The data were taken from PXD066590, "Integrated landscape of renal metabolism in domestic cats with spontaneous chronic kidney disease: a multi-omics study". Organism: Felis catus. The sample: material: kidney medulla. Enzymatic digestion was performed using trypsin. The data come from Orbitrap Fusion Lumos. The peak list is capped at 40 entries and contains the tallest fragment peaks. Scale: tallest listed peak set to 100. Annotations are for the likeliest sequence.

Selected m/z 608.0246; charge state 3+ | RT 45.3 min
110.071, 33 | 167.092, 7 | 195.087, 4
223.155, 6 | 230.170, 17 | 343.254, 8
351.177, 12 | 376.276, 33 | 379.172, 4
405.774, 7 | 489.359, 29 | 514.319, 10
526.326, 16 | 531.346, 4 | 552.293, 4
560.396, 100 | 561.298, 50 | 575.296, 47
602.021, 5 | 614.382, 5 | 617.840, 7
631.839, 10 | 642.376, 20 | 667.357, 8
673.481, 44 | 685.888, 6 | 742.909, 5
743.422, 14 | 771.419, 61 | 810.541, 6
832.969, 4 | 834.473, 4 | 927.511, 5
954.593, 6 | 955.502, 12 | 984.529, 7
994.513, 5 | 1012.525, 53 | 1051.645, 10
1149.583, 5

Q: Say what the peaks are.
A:
  376.28 y1
  489.36 y2
  560.40 y3
  673.48 y4
  810.54 y5
  405.77 y5^2
  954.59 y7
  1051.65 y8
  526.33 y8^2
  343.25 b1
  514.32 b3
  642.38 b4
  771.42 b5
  955.50 b7
  1012.53 b8
  1149.58 b9
  575.30 b9^2
  631.84 b10^2
  667.36 b11^2
  994.51 b8-H2O
  614.38 a4
  743.42 a5
  927.51 a7
  984.53 a8
  602.02 parent-H2O^3
  167.09 internal GH-CO
  195.09 internal GH
  379.17 internal PSGH
  110.07 H immonium
  230.17 tag ion

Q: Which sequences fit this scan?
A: [TMT6plex]-LGNQEPSGHIALK[TMT6plex], 99%

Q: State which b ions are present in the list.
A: b1, b3, b4, b5, b7, b8, b9, b10 and b11.